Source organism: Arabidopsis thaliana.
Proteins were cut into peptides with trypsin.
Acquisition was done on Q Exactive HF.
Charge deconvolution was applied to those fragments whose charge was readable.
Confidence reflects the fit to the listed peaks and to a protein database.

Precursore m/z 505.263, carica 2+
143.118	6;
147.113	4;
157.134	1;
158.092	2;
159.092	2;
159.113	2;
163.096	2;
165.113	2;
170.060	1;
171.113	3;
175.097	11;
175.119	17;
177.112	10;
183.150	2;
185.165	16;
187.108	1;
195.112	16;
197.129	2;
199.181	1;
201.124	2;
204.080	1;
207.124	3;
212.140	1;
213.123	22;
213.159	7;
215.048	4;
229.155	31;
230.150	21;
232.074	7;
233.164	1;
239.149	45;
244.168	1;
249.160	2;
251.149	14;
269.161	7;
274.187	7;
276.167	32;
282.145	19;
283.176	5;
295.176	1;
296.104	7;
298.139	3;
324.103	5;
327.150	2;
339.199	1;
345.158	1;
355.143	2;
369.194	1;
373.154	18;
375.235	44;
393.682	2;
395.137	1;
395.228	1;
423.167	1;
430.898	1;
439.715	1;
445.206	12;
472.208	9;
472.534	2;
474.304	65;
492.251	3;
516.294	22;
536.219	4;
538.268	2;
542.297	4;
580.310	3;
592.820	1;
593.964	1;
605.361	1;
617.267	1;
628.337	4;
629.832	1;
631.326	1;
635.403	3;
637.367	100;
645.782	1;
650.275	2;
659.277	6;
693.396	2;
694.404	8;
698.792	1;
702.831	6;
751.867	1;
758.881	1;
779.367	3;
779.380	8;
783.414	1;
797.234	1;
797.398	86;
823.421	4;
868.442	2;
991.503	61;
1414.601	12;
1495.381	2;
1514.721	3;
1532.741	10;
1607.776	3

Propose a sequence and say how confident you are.
- (fo)-IAC(cam)YVTVR: very likely

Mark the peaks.
158.092 = y(1)-NH3 | 175.119 = y(1) | 195.112 = b(2)-H2O | 201.124 = int(VT) | 204.080 = int(AC(cam)-CO) | 213.123 = b(2) | 232.074 = int(AC(cam)) | 274.187 = y(2) | 296.104 = int(C(cam)Y-CO) | 324.103 = int(C(cam)Y) | 345.158 = a(3) | 355.143 = b(3)-H2O | 373.154 = b(3) | 375.235 = y(3) | 395.137 = int(AC(cam)Y) | 423.167 = int(C(cam)YV) | 474.304 = y(4) | 536.219 = b(4) | 637.367 = y(5) | 779.380 = y(6)-H2O | 797.398 = y(6) | 868.442 = y(7)

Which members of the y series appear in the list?
y1, y2, y3, y4, y5, y6 and y7.

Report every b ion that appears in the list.
b2, b3 and b4.